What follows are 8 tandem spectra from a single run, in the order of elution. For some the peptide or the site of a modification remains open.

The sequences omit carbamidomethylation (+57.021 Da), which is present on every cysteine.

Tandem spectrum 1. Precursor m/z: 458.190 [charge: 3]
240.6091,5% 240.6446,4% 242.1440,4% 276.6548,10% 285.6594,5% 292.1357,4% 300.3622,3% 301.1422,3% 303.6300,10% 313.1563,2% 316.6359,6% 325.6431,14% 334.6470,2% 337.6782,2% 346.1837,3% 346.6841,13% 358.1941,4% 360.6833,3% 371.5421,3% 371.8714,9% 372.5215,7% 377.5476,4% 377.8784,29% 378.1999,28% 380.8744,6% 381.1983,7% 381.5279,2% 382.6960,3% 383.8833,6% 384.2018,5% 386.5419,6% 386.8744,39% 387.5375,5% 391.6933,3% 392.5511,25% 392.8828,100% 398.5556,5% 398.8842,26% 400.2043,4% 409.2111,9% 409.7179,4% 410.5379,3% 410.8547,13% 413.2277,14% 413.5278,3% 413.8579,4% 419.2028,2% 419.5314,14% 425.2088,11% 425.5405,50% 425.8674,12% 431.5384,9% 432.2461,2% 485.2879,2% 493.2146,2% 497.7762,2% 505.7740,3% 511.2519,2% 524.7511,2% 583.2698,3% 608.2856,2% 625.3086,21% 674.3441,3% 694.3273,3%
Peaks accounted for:
mz,ion
413.2277,y3
625.3086,y5
313.1563,y5++
240.6091,b3++
608.2856,y5-NH3
694.3273,y6-H3PO4
242.1440,b4-H3PO4++
325.6431,b5-H3PO4++
Candidate peptides:
  RRS[Phospho]TS[Phospho]PDHTR	65%
  RRST[Phospho]S[Phospho]PDHTR	25%
Measured neutral mass: 1371.548 Da

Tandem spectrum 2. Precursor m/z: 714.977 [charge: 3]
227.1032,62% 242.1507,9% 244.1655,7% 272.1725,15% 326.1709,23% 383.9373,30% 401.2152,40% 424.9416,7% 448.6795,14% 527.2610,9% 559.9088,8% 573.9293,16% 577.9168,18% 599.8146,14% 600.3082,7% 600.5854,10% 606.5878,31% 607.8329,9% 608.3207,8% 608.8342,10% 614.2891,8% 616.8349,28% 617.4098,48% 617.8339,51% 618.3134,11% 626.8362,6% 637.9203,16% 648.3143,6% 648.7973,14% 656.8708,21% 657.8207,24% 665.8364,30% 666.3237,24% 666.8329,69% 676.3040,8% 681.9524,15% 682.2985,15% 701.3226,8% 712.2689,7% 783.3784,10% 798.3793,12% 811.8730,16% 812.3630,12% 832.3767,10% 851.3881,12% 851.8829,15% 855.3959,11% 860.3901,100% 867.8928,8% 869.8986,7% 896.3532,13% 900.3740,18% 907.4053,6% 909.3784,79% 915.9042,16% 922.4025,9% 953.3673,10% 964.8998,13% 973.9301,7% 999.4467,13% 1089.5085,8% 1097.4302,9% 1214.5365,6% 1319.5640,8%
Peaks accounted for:
mz,ion
401.2152,y3
712.2689,y6
896.3532,y8
448.6795,y8++
953.3673,y9
1097.4302,y11
909.3784,y18++
606.5878,y18+++
681.9524,y20+++
326.1709,b3
527.2610,y5-H3PO4
614.2891,y6-H3PO4
701.3226,y7-H3PO4
798.3793,y8-H3PO4
855.3959,y9-H3PO4
999.4467,y11-H3PO4
1214.5365,y13-H3PO4
676.3040,y14-H3PO4++
860.3901,y18-H3PO4++
900.3740,y18-H2O++
964.8998,y19-H2O++
Candidate peptides:
  VPEPPSSHSQGSGPSSGS[Phospho]PER	95%
  VPEPPSSHSQGSGPSS[Phospho]GSPER	5%
Modified residues: phosphorylation on S18 | Measured neutral mass: 2141.909 Da

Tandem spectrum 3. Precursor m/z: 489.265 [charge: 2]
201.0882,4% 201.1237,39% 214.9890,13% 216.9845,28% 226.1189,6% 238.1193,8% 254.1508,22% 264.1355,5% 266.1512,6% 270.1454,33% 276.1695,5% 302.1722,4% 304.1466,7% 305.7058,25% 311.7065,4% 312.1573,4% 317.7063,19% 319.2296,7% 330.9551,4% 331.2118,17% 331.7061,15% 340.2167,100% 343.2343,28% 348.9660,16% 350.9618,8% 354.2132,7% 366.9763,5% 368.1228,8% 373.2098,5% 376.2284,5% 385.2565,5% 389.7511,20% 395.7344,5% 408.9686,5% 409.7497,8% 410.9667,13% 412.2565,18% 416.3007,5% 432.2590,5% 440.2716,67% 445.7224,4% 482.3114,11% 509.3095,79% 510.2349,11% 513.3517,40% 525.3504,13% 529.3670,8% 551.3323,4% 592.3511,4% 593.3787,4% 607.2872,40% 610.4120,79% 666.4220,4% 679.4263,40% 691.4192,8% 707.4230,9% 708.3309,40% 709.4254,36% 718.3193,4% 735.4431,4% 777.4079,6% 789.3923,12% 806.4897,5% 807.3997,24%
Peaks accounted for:
mz,ion
416.3007,y3
513.3517,y4
610.4120,y5
305.7058,y5++
777.4079,y6
201.1237,b2
368.1228,b3
593.3787,y5-NH3
679.4263,y6-H3PO4
340.2167,y6-H3PO4++
389.7511,y7-H3PO4++
270.1454,b3-H3PO4
440.2716,parent-H3PO4++
Candidate peptides:
  TVS[Phospho]PPIRK	99%
Modified residues: phosphorylation on S3 | Measured neutral mass: 976.515 Da

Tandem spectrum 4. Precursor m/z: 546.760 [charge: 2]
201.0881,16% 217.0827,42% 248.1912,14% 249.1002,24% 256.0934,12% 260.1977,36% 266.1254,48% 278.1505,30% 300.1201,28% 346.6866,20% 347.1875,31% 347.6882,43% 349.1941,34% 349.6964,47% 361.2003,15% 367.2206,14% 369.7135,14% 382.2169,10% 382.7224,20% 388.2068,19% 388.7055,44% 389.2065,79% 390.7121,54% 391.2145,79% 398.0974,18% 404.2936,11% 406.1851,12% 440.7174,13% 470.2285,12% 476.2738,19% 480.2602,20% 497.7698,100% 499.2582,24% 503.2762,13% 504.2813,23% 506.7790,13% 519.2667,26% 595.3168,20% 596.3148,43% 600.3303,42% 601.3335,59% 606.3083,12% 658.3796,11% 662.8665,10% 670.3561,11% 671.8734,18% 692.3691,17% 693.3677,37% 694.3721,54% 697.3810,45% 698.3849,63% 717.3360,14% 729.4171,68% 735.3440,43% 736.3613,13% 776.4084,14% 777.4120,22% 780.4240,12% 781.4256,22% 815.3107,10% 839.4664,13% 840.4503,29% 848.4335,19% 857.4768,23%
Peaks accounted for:
mz,ion
260.1977,y2
476.2738,y4
266.1254,b2
658.3796,y6-H3PO4
729.4171,y7-H3PO4
857.4768,y8-H3PO4
249.1002,b2-NH3
406.1851,b4-H3PO4
519.2667,b5-H3PO4
300.1201,b5-H2O++
606.3083,b6-H3PO4
735.3440,b7-H3PO4
815.3107,b7-H2O
848.4335,b8-H3PO4
497.7698,parent-H3PO4++
Candidate peptides:
  HQAS[Phospho]ISELK	98%
Modified residues: phosphorylation on S4 | Measured neutral mass: 1091.505 Da

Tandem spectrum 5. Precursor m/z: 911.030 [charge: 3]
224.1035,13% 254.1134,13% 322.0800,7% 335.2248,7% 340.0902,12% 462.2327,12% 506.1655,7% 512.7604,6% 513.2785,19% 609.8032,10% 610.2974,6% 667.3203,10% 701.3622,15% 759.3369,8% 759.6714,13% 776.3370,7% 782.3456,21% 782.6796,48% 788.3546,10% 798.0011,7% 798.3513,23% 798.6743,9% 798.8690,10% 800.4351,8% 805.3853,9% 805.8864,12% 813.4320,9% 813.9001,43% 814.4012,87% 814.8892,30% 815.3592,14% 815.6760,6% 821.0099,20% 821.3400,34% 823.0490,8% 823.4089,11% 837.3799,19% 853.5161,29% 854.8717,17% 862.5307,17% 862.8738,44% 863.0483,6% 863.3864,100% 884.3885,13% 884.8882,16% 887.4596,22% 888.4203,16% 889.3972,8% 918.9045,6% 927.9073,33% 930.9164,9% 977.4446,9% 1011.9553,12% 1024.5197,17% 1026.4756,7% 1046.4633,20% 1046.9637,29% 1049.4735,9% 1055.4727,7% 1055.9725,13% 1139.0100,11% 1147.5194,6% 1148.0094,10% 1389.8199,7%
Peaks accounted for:
mz,ion
513.2785,y5
701.3622,y7
800.4351,y8
887.4596,y9
1024.5197,y10
512.7604,y10++
609.8032,y12++
667.3203,y13++
884.3885,y17++
927.9073,y18++
977.4446,y19++
798.0011,y23+++
340.0902,b3
918.9045,y18-H2O++
1011.9553,y20-H3PO4++
1055.4727,y21-H3PO4++
1147.5194,y23-H3PO4++
322.0800,b3-H2O
506.1655,b5-H2O
884.8882,y17++ M+1
1055.9725,y21-H3PO4++ M+1
Candidate peptides:
  ATS[Phospho]PSSS[Phospho]VSGDFDDGHHSVSTPGPSR	70%
  ATS[Phospho]PSS[Phospho]SVSGDFDDGHHSVSTPGPSR	10%
  AT[Phospho]SPSSS[Phospho]VSGDFDDGHHSVSTPGPSR	10%
Measured neutral mass: 2730.068 Da

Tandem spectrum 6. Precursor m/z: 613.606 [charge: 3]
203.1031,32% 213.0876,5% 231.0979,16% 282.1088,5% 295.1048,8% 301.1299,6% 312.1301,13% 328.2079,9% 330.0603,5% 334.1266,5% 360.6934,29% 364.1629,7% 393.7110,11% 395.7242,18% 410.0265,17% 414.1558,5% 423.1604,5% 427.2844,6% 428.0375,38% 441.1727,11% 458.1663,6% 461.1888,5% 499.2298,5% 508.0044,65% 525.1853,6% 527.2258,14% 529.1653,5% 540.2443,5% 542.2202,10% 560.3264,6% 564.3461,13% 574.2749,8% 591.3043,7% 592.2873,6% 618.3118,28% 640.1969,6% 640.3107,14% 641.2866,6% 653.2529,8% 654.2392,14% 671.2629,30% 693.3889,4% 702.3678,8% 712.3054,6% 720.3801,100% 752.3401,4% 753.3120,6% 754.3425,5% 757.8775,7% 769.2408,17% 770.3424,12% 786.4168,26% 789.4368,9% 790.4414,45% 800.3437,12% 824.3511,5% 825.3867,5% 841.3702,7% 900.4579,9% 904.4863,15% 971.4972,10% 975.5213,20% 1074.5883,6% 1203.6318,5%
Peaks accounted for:
mz,ion
786.4168,y6
393.7110,y6++
900.4579,y7
971.4972,y8
231.0979,b2
640.1969,b5
769.2408,b6
591.3043,y10-H2O++
213.0876,b2-H2O
542.2202,b5-H3PO4
671.2629,b6-H3PO4
841.3702,b8-H3PO4
203.1031,a2
364.1629,int PEH
527.2258,int PEHY
640.3107,int PEHYI
Candidate peptides:
  TES[Phospho]NQEVANPEHYIK	80%
  T[Phospho]ESNQEVANPEHYIK	20%
Measured neutral mass: 1837.796 Da

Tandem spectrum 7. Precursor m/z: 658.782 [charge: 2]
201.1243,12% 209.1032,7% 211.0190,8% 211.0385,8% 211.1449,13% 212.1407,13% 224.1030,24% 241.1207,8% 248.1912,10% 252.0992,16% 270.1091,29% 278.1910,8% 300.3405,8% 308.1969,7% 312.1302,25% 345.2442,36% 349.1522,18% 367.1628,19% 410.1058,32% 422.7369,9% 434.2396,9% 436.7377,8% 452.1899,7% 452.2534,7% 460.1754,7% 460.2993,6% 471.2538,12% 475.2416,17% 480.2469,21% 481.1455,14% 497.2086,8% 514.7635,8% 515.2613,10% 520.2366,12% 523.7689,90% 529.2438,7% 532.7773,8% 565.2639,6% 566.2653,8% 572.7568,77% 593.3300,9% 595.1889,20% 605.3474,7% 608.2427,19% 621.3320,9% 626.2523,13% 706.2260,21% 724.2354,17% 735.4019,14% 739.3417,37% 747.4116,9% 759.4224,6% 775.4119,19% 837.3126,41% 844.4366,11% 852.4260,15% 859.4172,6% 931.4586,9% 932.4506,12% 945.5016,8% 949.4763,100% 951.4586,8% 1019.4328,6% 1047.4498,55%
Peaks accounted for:
mz,ion
410.1058,y3
481.1455,y4
595.1889,y5
724.2354,y6
837.3126,y7
1047.4498,y9
572.7568,y10++
270.1091,b3
367.1628,b4
480.2469,b5
593.3300,b6
312.1302,y3-H3PO4
497.2086,y5-H3PO4
626.2523,y6-H3PO4
706.2260,y6-H2O
739.3417,y7-H3PO4
852.4260,y8-H3PO4
949.4763,y9-H3PO4
475.2416,y9-H3PO4++
523.7689,y10-H3PO4++
252.0992,b3-H2O
349.1522,b4-H2O
452.2534,a5
209.1032,int AH
211.1449,int PL
308.1969,int PPL
452.1899,int ENAH
Candidate peptides:
  DGPPLLENAHSS[Phospho]	55%
  DGPPLLENAHS[Phospho]S	40%
Measured neutral mass: 1315.549 Da

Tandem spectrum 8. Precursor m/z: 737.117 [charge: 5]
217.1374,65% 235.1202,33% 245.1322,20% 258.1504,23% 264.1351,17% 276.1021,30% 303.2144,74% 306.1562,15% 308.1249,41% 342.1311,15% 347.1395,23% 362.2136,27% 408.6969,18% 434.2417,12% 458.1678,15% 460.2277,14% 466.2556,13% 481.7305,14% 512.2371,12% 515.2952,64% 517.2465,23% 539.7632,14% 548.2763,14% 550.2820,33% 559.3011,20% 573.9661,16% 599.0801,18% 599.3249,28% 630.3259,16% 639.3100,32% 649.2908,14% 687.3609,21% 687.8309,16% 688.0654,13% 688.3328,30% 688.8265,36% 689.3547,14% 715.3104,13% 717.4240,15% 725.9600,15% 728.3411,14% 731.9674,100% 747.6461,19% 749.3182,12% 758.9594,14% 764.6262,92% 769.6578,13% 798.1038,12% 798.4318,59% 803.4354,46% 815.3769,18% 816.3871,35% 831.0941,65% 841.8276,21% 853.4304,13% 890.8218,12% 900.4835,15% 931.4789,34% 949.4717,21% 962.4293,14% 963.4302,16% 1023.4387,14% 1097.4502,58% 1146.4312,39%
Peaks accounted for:
mz,ion
303.2144,y2
515.2952,y4
258.1504,y4++
630.3259,y5
816.3871,y7
408.6969,y7++
890.8218,y15++
1146.4312,y20++
764.6262,y20+++
245.1322,b2
550.2820,b5
931.4789,b9
539.7632,b10++
639.3100,b12++
841.8276,y15-H3PO4++
1097.4502,y20-H3PO4++
217.1374,a2
235.1202,int PH
276.1021,int QM[Oxidation]
306.1562,int PHA
342.1311,int PED
347.1395,int M[Oxidation]QA
460.2277,int PHAPG
512.2371,int PEDAV
559.3011,int PHAPGV
649.2908,int PEDAVH
Candidate peptides:
  MLPHAPGVQM[Oxidation]QAIPEDAVHEDS[Phospho]GDEDGEDPDKR	90%
Modified residues: oxidation on M10 and phosphorylation on S22 | Measured neutral mass: 3680.549 Da

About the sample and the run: Derived from Homo sapiens. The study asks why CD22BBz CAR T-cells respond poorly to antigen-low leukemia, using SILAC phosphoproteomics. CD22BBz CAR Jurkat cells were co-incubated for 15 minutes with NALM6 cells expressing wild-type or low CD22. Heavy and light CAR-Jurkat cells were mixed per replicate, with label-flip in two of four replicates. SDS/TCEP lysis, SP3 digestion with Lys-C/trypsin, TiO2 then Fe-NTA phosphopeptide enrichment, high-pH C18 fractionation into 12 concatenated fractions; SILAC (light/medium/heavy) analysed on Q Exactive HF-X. Experimental condition: strain: Jurkat (CD22BBz CAR clone) co-incubated with NALM6; material: cells; time: 15 min co-incubation; extract: phosphopeptides (TiO2 and Fe-NTA enrichment); fraction: high pH fraction 11. Proteolysis was carried out with trypsin. Peptides were fragmented with HCD and the spectra were recorded on Q Exactive HF-X.